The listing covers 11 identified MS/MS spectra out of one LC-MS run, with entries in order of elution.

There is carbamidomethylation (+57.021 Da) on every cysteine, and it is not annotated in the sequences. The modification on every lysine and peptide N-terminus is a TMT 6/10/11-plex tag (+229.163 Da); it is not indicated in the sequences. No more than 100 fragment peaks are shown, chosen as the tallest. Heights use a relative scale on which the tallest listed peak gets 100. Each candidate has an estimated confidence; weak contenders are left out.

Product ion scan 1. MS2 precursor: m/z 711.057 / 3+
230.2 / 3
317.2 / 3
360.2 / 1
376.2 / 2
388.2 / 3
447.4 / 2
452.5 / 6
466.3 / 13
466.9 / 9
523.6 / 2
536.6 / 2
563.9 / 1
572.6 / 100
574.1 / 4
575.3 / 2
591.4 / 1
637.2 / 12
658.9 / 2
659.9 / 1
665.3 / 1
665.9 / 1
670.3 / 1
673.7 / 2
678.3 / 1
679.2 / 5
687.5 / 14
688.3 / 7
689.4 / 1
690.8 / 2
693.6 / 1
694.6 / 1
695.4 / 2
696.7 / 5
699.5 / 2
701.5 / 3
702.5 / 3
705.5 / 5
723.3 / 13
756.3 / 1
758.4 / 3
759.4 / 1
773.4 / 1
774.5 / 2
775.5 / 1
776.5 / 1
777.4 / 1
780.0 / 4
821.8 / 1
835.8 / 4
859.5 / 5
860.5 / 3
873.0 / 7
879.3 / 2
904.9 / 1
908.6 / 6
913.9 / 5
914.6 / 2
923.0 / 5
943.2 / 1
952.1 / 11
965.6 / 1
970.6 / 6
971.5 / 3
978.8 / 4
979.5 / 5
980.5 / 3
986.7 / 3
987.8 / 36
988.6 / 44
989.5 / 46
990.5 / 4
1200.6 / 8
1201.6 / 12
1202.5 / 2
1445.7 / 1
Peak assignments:
b(6)^2+ 572.6
y(9) 988.6
y(6) or b(8)^2+ 687.5
b(4)^2+ 466.3
b(9)^2+ 723.3
b(7)^2+ 637.2
y(11) 1200.6
y(8) 859.5
b(11)^2+ 835.8
y(8) M+1 860.5
b(2) 388.2
y(7) 758.4
b(1) 317.2
b(12)^2+ 879.3
b(4)-17 914.6
y(7) M+1 759.4
Likeliest peptide: SAWKPDETAPQSSLR
Certainty: near certain
Lower-ranked matches: n/a
Organism: Homo sapiens | Measured neutral mass: 2130.149 Da | Residues whose order the peaks leave open: W3-K4, P5-D6, P10-Q11, S13-R15

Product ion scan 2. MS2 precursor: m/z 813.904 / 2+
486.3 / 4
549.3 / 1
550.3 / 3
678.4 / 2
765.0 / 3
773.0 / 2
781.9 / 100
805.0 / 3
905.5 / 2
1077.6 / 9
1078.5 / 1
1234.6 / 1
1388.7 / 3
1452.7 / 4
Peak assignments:
b(8) 1077.6
b(11) 1452.7
y(4) 550.3
precursor-18^2+ 805.0
b(4) 678.4
b(6) 905.5
b(3) 549.3
y(11) 1234.6
Likeliest peptide: YGVEQVGDM(ox)IDR
Certainty: very likely
Lower-ranked matches: n/a
Organism: Homo sapiens | Measured neutral mass: 1625.793 Da | Residues whose order the peaks leave open: G2-V3, Q5-V6, G7-D8, M9-D11

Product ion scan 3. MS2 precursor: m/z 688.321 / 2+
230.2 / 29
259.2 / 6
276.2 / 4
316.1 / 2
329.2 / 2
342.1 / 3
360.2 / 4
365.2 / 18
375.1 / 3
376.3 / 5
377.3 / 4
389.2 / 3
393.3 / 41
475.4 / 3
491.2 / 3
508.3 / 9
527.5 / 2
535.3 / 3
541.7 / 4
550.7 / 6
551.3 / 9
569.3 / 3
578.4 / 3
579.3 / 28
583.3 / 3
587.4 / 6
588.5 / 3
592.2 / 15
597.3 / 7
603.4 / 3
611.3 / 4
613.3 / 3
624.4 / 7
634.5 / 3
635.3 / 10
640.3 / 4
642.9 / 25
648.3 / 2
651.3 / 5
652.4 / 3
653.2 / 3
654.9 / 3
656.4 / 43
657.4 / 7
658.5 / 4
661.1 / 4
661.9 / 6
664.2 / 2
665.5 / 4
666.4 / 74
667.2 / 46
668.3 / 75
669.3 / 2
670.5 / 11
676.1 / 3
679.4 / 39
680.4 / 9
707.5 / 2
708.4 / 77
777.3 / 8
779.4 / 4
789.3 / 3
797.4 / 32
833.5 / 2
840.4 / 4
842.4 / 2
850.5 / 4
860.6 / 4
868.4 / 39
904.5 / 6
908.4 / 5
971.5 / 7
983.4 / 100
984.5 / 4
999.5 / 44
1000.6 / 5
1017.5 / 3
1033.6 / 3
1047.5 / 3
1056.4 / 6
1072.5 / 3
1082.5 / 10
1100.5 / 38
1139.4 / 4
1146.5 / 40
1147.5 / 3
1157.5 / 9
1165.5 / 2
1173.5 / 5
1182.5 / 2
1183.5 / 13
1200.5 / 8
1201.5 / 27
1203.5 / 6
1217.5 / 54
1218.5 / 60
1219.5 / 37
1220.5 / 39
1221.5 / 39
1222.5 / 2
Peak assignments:
y(7) 983.4
b(3) 708.4
y(5) 668.3
b(5) 999.5
b(1) 393.3
precursor-18^2+ 679.4
b(4) 868.4
b(6) 1100.5
y(6) 797.4
b(2) 579.3
b(7) 1201.5
a(1) 365.2
b(7)-18 1183.5
b(6)-18 1082.5
a(2) 551.3
y(4) 508.3
a(5) 971.5
y(2)-17 259.2
a(7) 1173.5
y(5)-17 651.3
b(5) M+1 1000.6
y(3)-17 360.2
y(6)-18 779.4
y(3) 377.3
b(4)-18 850.5
y(7) M+1 984.5
a(4) 840.4
y(2) 276.2
y(4)-17 491.2
a(6) 1072.5
y(5) M+1 669.3
Likeliest peptide: YWECMTTR
Certainty: near certain
Lower-ranked matches: n/a
Organism: Homo sapiens | Measured neutral mass: 1374.627 Da | Residues whose order the peaks leave open: none

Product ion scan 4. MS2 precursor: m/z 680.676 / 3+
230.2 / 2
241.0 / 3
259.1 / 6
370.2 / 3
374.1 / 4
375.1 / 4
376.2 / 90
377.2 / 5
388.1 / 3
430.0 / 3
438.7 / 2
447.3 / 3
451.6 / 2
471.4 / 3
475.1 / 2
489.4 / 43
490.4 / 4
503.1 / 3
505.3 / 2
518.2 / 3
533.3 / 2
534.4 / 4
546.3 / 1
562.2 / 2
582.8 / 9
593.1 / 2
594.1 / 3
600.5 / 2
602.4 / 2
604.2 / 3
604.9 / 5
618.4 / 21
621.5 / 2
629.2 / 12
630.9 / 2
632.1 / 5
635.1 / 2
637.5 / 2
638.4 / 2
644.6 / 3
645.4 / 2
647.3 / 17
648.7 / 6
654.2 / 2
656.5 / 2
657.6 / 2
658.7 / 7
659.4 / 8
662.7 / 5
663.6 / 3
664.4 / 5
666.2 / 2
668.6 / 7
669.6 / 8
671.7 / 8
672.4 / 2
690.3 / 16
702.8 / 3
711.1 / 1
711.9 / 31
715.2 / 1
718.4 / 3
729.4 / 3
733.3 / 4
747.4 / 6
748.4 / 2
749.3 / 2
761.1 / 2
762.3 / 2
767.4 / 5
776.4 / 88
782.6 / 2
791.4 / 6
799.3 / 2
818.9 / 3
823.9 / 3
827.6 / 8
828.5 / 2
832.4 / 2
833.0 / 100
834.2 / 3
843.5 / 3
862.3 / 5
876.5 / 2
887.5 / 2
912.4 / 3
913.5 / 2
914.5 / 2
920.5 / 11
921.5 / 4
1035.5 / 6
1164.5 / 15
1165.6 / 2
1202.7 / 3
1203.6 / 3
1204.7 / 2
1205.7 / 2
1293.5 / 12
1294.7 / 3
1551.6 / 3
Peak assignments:
b(12)^2+ 833.0
y(1) 376.2
b(11)^2+ 776.4
y(2) 489.4
b(10)^2+ 711.9
y(3) 618.4
b(9)^2+ 647.3
b(4) 690.3
b(8) 1164.5
b(9) 1293.5
b(6) 920.5
b(8)^2+ 582.8
y(4) 747.4
b(5) 791.4
b(7) 1035.5
y(1) M+1 377.2
y(2) M+1 490.4
b(6) M+1 921.5
b(12)-18^2+ 823.9
y(2)-18 471.4
b(9) M+1 1294.7
b(11) 1551.6
y(4)-18 729.4
b(10)-18^2+ 702.8
y(5) 876.5
b(8) M+1 1165.6
b(4)-18 672.4
y(4) M+1 748.4
Likeliest peptide: VM(ox)DVTEDEEEEIK
Certainty: near certain
Lower-ranked matches: n/a
Measured neutral mass: 2039.006 Da | Residues whose order the peaks leave open: V1-V4

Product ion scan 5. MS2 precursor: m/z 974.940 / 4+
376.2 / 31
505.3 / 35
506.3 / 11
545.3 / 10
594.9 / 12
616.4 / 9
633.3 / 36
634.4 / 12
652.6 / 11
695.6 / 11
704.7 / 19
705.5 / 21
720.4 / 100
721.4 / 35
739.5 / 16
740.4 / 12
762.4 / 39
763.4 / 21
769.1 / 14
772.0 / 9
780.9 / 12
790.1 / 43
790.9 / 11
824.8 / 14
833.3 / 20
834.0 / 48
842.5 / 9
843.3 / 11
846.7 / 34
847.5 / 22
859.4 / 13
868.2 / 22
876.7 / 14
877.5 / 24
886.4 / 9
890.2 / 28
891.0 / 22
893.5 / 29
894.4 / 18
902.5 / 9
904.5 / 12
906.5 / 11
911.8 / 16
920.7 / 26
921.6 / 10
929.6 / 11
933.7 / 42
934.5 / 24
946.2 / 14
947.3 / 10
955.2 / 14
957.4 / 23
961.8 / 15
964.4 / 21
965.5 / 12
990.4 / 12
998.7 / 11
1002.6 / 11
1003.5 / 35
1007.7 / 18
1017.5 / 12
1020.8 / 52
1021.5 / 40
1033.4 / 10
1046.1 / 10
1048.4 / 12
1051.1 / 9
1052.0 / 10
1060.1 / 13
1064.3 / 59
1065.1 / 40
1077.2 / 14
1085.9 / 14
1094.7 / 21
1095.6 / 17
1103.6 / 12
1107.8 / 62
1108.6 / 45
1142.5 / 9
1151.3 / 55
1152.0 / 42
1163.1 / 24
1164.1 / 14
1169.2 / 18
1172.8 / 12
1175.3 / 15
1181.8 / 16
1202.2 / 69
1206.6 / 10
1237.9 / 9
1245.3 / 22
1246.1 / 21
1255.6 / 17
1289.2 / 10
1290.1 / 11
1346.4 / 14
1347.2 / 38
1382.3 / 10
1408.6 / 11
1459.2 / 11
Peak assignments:
b(6) 720.4
y(19)^2+ 1107.8
y(18)^2+ 1064.3
y(20)^2+ 1151.3
y(15)^2+ 933.7
y(4) 762.4
y(3) 633.3
y(2) 505.3
b(6) M+1 721.4
y(13)^2+ 846.7
y(1) 376.2
y(5) 893.5
y(22)^2+ 1245.3
y(6) 964.4
y(4) M+1 763.4
y(5) M+1 894.4
b(25)^2+ 1181.8
y(24)^2+ 1346.4
b(22)^2+ 1060.1
b(23)^2+ 1103.6
y(3) M+1 634.4
y(6) M+1 965.5
b(8) 904.5
y(2) M+1 506.3
b(19)^2+ 929.6
b(14) 1408.6
b(12) 1206.6
y(3)-17 616.4
b(22)-18^2+ 1051.1
Likeliest peptide: TSGSGTPSGSSADSSTSSSSSSSGVFSSSYAMEQEK
Certainty: near certain
Lower-ranked matches: n/a
Organism: Homo sapiens | Measured neutral mass: 3895.731 Da | Residues whose order the peaks leave open: T1-T6, P7-S8, G9-A12, D13-S14, S15-T16, G24-V25, F26-Y30

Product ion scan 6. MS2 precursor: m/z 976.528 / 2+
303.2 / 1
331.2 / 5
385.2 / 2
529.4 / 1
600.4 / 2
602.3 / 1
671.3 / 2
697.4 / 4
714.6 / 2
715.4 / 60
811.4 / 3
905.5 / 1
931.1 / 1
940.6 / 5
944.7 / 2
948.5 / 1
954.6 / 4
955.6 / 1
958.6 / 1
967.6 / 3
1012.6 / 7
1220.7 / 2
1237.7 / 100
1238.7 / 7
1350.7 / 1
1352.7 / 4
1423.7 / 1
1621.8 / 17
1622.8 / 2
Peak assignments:
y(11) 1237.7
y(6) or b(5) 715.4
y(15) 1621.8
y(9) 1012.6
y(11) M+1 1238.7
b(7) 940.6
b(1) 331.2
y(12) 1352.7
precursor-18^2+ 967.6
b(4) 600.4
y(15) M+1 1622.8
y(13) 1423.7
b(3) 529.4
b(11) 1350.7
y(5) 602.3
a(1) 303.2
Likeliest peptide: TPTADPQPSLLCGPLR
Certainty: near certain
Lower-ranked matches: n/a
Organism: Homo sapiens | Measured neutral mass: 1951.041 Da | Residues whose order the peaks leave open: P2-T3, P6-Q7, P8-L11, C12-R16

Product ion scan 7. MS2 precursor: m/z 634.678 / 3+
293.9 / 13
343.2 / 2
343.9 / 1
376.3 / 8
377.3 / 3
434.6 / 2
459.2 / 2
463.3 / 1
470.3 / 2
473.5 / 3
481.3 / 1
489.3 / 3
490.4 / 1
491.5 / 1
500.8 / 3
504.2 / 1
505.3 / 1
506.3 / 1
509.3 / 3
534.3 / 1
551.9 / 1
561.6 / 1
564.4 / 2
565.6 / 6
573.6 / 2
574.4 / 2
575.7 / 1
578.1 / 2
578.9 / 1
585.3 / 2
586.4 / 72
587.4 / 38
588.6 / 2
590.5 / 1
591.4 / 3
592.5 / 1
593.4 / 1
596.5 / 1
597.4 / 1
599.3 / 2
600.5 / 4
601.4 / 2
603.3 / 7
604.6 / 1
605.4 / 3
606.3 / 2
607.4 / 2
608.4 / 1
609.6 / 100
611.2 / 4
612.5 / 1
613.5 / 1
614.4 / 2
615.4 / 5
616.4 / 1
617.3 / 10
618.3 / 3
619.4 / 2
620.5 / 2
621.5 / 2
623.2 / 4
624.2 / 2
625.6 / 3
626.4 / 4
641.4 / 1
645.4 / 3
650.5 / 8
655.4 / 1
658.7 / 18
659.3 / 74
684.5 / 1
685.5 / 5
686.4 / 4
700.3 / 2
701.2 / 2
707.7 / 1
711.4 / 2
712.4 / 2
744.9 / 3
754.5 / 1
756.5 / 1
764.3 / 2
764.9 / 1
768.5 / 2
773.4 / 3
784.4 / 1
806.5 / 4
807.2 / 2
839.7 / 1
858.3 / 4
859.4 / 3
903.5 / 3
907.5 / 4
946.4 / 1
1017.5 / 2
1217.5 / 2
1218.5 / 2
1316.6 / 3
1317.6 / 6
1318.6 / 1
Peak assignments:
b(9)^2+ 609.6
y(3) 586.4
b(10)^2+ 658.7
y(3)^2+ 293.9
y(1) 376.3
y(4) 685.5
b(5) 858.3
b(10) 1316.6
b(5) M+1 859.4
y(2) 489.3
y(1) M+1 377.3
b(4) 711.4
b(3) 564.4
b(2)-18 459.2
Likeliest peptide: SCSFFSSNAVPLK
Certainty: near certain
Lower-ranked matches: n/a
Organism: Homo sapiens | Measured neutral mass: 1901.012 Da | Residues whose order the peaks leave open: S1-S3, S6-A9

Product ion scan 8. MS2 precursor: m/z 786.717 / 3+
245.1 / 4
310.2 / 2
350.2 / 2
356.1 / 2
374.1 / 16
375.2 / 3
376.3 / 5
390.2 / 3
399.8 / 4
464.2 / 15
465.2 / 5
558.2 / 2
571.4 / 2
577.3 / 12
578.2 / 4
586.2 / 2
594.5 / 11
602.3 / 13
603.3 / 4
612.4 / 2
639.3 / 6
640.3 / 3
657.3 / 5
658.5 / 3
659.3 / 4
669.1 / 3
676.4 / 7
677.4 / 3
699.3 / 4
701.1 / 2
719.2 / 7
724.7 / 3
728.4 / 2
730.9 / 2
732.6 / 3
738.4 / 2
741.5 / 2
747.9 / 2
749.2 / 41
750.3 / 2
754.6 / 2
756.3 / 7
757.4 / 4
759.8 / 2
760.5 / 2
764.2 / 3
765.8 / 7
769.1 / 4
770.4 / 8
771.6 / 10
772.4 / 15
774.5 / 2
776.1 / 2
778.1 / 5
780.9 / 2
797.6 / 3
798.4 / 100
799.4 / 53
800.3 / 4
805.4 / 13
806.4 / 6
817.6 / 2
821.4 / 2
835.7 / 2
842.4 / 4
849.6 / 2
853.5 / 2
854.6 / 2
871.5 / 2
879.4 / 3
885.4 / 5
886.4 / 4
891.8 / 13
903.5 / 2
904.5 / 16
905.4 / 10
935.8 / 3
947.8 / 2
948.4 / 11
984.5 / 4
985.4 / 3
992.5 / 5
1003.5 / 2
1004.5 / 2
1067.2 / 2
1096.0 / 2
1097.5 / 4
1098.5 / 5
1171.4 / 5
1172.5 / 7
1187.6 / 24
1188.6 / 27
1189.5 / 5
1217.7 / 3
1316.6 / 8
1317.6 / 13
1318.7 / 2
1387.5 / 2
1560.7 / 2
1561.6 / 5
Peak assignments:
b(5) 798.4
b(5) M+1 799.4
y(10) 1187.6
y(7) 904.5
y(3) 464.2
b(14)^2+ 891.8
y(6) 805.4
b(3) 602.3
y(4) 577.3
b(15)^2+ 948.4
y(10)^2+ 594.5
y(7) M+1 905.4
y(11) 1316.6
a(5) 770.4
y(5) 676.4
y(6) M+1 806.4
b(8) 1171.4
y(3) M+1 465.2
y(4) M+1 578.2
b(3) M+1 603.3
b(4) 699.3
y(5) M+1 677.4
y(12)^2+ 732.6
b(1) 390.2
y(13) 1560.7
y(8) 1003.5
Likeliest peptide: CPDPVPM(ox)EPSVVEVICER
Certainty: near certain
Lower-ranked matches: n/a
Organism: Homo sapiens | Measured neutral mass: 2357.129 Da | Residues whose order the peaks leave open: P2-D3, P9-S10, C16-R18

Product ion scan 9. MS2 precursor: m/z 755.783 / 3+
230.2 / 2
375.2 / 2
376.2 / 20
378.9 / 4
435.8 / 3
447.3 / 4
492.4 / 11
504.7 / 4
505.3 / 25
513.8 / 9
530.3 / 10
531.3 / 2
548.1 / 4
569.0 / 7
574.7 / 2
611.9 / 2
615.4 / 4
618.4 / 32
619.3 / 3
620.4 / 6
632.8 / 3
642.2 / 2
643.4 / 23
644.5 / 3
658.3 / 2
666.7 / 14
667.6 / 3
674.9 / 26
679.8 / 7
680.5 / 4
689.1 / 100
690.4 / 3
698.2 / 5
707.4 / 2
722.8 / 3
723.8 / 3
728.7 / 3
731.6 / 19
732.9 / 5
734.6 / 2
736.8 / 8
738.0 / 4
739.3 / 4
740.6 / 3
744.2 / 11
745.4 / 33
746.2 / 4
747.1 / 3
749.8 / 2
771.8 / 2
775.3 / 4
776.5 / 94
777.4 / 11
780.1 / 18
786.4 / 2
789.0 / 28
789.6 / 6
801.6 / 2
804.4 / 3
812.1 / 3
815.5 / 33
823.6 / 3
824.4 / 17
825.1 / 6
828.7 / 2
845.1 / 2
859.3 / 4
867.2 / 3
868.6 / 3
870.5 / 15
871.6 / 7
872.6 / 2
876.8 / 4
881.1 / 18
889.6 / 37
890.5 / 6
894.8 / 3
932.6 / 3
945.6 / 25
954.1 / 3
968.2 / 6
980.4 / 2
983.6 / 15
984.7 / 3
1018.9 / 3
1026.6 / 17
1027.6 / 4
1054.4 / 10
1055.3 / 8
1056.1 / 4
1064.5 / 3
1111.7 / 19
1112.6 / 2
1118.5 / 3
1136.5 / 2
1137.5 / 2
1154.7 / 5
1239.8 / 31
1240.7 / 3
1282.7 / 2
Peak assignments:
b(10)^2+ 689.1
y(5) 776.5
y(6) 889.6
b(11)^2+ 745.4
b(13)-18^2+ 815.5
y(3) 618.4
b(9) 1239.8
b(12)^2+ 789.0
y(2) 505.3
b(15)^2+ 945.6
b(4) 643.4
y(1) 376.2
b(8) 1111.7
b(14)^2+ 881.1
b(12)-18^2+ 780.1
b(13)^2+ 824.4
y(7) 1026.6
b(6) 870.5
b(7) 983.6
y(5) M+1 777.4
b(7)^2+ 492.4
b(3) 530.3
y(7)^2+ 513.8
b(9)^2+ 620.4
y(6) M+1 890.5
y(15)^2+ 968.2
y(8) 1154.7
y(7) M+1 1027.6
b(9) M+1 1240.7
b(4) M+1 644.5
y(14)^2+ 932.6
y(13)^2+ 868.6
y(3) M+1 619.3
y(12)^2+ 812.1
b(7) M+1 984.7
b(3) M+1 531.3
b(8) M+1 1112.6
y(9) 1282.7
Likeliest peptide: TAQILNLQQHLSALEK
Certainty: near certain
Lower-ranked matches: n/a
Organism: Homo sapiens | Measured neutral mass: 2264.327 Da | Residues whose order the peaks leave open: L5-N6

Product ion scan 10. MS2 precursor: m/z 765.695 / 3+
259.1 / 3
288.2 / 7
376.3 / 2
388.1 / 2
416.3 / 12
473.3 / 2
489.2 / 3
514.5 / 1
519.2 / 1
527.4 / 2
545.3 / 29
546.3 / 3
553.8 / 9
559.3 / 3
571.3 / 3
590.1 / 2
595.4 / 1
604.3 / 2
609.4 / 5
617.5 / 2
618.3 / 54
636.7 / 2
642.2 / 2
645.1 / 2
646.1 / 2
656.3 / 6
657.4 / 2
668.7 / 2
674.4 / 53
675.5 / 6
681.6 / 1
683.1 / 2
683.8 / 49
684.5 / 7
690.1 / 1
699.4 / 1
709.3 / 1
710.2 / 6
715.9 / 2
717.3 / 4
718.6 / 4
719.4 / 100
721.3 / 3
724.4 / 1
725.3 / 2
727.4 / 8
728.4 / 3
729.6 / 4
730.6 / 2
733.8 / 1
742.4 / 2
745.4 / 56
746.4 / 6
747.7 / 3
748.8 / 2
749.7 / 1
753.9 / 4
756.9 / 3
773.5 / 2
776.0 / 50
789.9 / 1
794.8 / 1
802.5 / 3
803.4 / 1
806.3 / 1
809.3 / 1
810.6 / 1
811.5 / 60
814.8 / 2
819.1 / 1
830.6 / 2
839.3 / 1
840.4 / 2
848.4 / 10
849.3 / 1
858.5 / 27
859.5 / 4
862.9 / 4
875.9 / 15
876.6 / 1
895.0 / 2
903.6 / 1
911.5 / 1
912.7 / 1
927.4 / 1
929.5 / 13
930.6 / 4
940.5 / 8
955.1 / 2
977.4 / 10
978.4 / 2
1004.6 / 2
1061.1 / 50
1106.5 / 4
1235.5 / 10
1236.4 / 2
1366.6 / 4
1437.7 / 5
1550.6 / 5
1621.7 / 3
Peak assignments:
b(11)^2+ 719.4
b(13)^2+ 811.5
y(6) 745.4
b(9)^2+ 618.3
y(5) 674.4
b(12)^2+ 776.0
b(17)^2+ 1061.1
b(10)^2+ 683.8
y(4) 545.3
y(7) 858.5
b(14)^2+ 875.9
y(8) 929.5
y(3) 416.3
b(9) 1235.5
b(6) 848.4
b(7) 977.4
b(8)^2+ 553.8
b(15)^2+ 940.5
y(6)-18 727.4
y(2) 288.2
y(6) M+1 746.4
y(5) M+1 675.5
y(5)-18 656.3
b(11) 1437.7
b(9)-18^2+ 609.4
b(12) 1550.6
b(5) 717.3
b(10) 1366.6
y(8) M+1 930.6
b(8) 1106.5
y(7) M+1 859.5
y(4) M+1 546.3
b(13)-18^2+ 802.5
b(3) 559.3
b(13) 1621.7
y(7)-18 840.4
y(5)-18 M+1 657.4
b(16)^2+ 1004.6
b(9) M+1 1236.4
b(7) M+1 978.4
b(6) M+1 849.3
Likeliest peptide: EEASAMEEEMALAEEQLR
Certainty: near certain
Lower-ranked matches: n/a
Organism: Homo sapiens | Measured neutral mass: 2294.063 Da | Residues whose order the peaks leave open: E1-A3, S4-A5

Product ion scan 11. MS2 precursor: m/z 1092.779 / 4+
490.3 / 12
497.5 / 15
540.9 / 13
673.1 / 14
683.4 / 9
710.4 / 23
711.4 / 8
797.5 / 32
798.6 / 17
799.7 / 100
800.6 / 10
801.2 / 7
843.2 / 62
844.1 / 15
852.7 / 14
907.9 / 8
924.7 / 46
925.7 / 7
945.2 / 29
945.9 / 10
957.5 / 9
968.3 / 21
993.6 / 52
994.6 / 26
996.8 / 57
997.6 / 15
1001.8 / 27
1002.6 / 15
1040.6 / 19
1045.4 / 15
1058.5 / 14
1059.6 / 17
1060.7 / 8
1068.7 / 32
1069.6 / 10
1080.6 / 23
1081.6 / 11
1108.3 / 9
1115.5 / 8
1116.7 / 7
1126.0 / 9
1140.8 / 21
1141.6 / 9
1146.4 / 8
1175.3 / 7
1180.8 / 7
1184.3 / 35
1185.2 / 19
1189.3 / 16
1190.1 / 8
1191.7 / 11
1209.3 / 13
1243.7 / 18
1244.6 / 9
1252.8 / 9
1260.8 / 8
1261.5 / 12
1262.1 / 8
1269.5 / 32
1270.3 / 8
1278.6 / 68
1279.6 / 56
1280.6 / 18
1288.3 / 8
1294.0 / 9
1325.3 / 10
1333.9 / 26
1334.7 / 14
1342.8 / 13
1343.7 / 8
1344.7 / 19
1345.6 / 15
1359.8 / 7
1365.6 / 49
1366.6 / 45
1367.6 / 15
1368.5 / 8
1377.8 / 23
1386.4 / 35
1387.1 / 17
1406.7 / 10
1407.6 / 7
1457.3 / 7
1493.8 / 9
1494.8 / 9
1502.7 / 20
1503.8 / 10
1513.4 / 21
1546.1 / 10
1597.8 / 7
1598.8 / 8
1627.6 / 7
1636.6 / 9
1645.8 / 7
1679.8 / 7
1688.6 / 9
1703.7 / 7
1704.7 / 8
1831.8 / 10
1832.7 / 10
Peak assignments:
y(13)^2+ 799.7
b(9) 1278.6
y(14)^2+ 843.2
y(17)^2+ 996.8
b(9) M+1 1279.6
y(7) 993.6
b(10) 1365.6
y(15)^2+ 924.7
b(10) M+1 1366.6
y(22)^2+ 1184.3
b(25)^2+ 1386.4
y(19)^2+ 1068.7
y(5) 797.5
y(24)^2+ 1269.5
y(7) M+1 994.6
y(4) 710.4
y(8) 1080.6
y(21)^2+ 1140.8
y(10) 1344.7
y(9) 1243.7
y(5) M+1 798.6
b(21)^2+ 1189.3
y(10) M+1 1345.6
y(7)^2+ 497.5
y(10)^2+ 673.1
b(7) 1058.5
b(24)^2+ 1342.8
y(8)^2+ 540.9
y(2) 490.3
y(8) M+1 1081.6
b(14) M+1 1832.7
y(29)^2+ 1546.1
b(14) 1831.8
b(6) 957.5
y(9) M+1 1244.6
b(31)^2+ 1688.6
y(4) M+1 711.4
b(8) 1115.5
b(13) M+1 1704.7
y(13) M+1 1598.8
y(30)^2+ 1627.6
y(13) 1597.8
y(22)-18^2+ 1175.3
b(13) 1703.7
Likeliest peptide: FTTSCMTGYSPQLQGLSSGGSGSYSPGVTYSPVSGYNK
Certainty: near certain
Lower-ranked matches: n/a
Organism: Homo sapiens | Measured neutral mass: 4367.087 Da | Residues whose order the peaks leave open: F1-M6, P11-L13, G15-L16, S18-G19, G20-S21, G22-S23, P26-V28, P32-V33, G35-Y36, N37-K38

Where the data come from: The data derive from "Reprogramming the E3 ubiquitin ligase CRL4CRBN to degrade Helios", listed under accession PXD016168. Organism: Homo sapiens. Proteolysis was carried out with trypsin. The mass spectrometer used was Orbitrap Fusion Lumos, with CID as the fragmentation method. Fragment masses are of low resolution, good to about 0.5 m/z.